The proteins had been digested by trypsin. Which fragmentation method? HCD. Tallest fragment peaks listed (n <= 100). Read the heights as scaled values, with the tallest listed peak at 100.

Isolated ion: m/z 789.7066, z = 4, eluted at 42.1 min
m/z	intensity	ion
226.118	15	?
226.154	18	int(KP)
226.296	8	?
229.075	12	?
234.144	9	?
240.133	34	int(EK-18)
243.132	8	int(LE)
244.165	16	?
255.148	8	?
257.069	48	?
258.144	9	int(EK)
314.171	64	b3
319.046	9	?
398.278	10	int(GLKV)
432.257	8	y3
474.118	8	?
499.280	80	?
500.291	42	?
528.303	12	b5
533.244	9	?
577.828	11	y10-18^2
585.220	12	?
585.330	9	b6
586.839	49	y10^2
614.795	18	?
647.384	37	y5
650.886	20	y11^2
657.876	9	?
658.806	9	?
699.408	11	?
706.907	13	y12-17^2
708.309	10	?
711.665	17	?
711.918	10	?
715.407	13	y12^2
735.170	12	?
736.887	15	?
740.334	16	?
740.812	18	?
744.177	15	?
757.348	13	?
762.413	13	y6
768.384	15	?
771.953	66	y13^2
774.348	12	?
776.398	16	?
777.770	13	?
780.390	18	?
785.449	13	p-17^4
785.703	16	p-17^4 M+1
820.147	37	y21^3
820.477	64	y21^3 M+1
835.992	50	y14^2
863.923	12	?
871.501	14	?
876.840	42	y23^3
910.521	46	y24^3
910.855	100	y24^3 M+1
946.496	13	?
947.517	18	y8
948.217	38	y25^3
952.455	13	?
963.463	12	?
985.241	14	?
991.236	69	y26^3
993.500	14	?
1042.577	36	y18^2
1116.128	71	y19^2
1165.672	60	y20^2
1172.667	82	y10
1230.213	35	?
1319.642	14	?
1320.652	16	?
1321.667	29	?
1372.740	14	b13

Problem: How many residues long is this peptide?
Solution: 28 residues long.

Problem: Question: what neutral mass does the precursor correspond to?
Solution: 3154.797 Da, where the mass equals 4 times (m/z − 1.00728).

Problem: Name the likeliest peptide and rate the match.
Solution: ALELTGLKVFGNEIKLEKPKGKDSKKER (99%)

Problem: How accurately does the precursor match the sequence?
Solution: Theory gives m/z 789.7092; the error is then -3.3 ppm.

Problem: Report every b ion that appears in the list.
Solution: b3, b5, b6 and b13.

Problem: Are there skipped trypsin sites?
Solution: Count: 6. Location: after K8, K15, K20, K22, K25 and K26.